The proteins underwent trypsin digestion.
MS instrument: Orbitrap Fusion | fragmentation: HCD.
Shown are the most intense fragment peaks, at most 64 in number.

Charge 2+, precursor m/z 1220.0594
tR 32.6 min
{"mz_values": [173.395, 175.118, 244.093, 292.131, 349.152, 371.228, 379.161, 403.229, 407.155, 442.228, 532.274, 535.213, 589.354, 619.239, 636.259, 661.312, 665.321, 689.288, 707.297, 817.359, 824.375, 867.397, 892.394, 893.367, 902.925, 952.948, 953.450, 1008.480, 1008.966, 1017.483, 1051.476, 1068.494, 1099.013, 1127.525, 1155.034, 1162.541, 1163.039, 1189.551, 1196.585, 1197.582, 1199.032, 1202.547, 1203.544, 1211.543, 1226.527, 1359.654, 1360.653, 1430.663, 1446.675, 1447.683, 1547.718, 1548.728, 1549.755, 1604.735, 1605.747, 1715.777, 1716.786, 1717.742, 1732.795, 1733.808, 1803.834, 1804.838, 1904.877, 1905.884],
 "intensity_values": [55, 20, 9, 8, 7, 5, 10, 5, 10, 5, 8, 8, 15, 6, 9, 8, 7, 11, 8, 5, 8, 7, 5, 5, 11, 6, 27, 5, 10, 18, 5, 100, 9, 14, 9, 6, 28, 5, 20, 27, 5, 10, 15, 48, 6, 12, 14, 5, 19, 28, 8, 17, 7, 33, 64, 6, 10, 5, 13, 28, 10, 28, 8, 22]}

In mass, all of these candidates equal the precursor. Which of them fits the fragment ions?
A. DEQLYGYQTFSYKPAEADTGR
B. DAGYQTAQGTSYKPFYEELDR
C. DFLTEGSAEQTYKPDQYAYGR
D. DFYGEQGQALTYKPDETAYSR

Answer: B

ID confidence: 99%
Interpreted peaks: y8 at 1068.494 | y13 13C at 1605.747 | precursor-NH3²⁺ at 1211.543 | y13 at 1604.735 | y11 13C at 1447.683 | y7-H2O at 953.450 | y9 13C at 1197.582 | y9 at 1196.585 | y1 at 175.118 | y11 at 1446.675 | y10 13C at 1360.653 | y14 at 1732.795 | y10 at 1359.654 | b7-H2O at 689.288 | y15 at 1803.834 | a4 at 379.161 | y14-NH3 13C at 1716.786 | b4 at 407.155 | b6 at 636.259 | b3 at 244.093 | y16 at 1904.877 | y12 at 1547.718 | y6 at 824.375 | y4 at 532.274 | b7 at 707.297 | y5 at 661.312 | b5 at 535.213 | int GYQ at 349.152 | y20²⁺ at 1162.541 | y14-NH3 at 1715.777 | y16²⁺ at 952.948 | b6-NH3 at 619.239 | y3 at 403.229 | y17-NH3²⁺ at 1008.480 | b8-H2O at 817.359 | b9 at 892.394 | y8-NH3 at 1051.476